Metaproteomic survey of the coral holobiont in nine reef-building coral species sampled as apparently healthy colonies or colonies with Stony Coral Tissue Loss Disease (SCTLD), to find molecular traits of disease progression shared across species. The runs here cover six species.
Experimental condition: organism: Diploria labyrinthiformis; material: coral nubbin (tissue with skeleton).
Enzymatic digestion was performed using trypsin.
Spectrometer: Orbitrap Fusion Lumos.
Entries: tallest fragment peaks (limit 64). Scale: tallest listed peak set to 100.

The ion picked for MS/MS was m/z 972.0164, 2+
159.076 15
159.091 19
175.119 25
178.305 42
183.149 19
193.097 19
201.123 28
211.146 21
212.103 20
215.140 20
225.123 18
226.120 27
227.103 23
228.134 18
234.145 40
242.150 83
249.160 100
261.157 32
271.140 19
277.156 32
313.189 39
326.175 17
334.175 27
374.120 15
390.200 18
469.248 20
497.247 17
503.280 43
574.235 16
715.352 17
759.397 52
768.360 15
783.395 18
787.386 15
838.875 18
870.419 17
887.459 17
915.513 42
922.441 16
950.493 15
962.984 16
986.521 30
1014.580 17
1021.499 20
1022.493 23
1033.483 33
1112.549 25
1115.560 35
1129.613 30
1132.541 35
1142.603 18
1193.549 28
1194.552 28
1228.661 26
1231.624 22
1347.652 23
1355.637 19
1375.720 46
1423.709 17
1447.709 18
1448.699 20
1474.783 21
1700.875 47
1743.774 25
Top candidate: KNPEVFIEVQGPGSSAGVK
Reliability: probable, 90%
Next best: none close
Molecular formula: C86H139N23O28
Calculated mass: 1942.0160 Da
Intensity explained: 20%
Bond coverage: 8 of 18
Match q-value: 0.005
Precursor neutral mass: 1942.018 Da
Residues the ladder does not order: K1-N2, P3-E4, G11-K19
Interpreted peaks: 759.397 is y9, 1700.875 is y17, 1375.720 is y14, 1115.560 is y12, 986.521 is y11, 226.120 is b2-NH3, 1228.661 is y13, 1474.783 is y15, 469.248 is b4, 870.419 is y10-NH3, 887.459 is y10